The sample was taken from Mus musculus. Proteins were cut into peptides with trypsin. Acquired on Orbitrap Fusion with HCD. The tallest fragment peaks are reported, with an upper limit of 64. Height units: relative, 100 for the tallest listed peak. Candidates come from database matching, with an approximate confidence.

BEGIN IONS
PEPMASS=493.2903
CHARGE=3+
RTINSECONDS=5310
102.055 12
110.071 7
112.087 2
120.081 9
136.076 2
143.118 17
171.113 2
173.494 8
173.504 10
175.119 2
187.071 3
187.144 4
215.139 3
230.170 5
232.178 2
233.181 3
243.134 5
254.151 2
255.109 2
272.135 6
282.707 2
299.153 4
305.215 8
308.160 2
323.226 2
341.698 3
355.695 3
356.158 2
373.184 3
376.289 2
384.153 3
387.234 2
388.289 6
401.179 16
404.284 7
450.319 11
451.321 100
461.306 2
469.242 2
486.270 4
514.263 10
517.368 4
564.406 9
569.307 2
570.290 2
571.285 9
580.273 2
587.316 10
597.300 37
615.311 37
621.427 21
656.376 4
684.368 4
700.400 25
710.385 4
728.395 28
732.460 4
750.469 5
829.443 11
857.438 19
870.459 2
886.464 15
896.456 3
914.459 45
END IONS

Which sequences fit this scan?
RDELTLEGIK[+304.2071]
Assignment confidence: 99%

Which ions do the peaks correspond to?
y1	451.32
b8	914.46
b5	615.31
b5-H2O	597.30
b6	728.40
a6	700.40
y3	621.43
b7	857.44
int GI-CO	143.12
b3	401.18
a8	886.46
Imm-E	102.06
a7	829.44
a5	587.32
b4	514.26
y2	564.41
intact tag	305.22
b2	272.14
y4	750.47
int EL	243.13
b6-H2O	710.39
y4-H2O	732.46
b5-H2O++	299.15
int LT-CO	187.14
a4	486.27
b3-NH3	384.15
int LT	215.14
b6-H2O++	355.70
b8-H2O	896.46
int EG	187.07
a3	373.18
b2-NH3	255.11
b5++	308.16
int GI	171.11
y2++	282.71
Imm-R-NH3	112.09

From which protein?
Eukaryotic initiation factor 4A-III (Eif4a3, Q91VC3), residues 243 to 252 (not unique: other genes encoding it, 2).

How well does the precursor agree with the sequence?
From the calculated m/z, 493.2897, an error of +1.2 ppm follows.

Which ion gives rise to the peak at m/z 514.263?
m/z 514.263 is due to b4, that is, the first 4 residues (RDEL), charge 1+.